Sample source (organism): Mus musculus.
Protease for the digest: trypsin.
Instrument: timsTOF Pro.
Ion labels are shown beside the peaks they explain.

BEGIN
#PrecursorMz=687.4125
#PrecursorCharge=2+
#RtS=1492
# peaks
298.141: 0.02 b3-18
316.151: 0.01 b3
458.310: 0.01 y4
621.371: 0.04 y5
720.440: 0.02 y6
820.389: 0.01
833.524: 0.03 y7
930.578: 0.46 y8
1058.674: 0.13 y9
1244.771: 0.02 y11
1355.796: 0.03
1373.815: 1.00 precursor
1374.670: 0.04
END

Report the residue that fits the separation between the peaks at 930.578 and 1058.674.
The gap is 128.096, which matches lysine (K), residue mass 128.095.

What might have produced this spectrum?
#1 (+42.01)-SSVKPLVYAVIR | 0.99

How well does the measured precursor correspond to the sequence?
The error is +1.9 ppm relative to the theoretical m/z of 687.4112.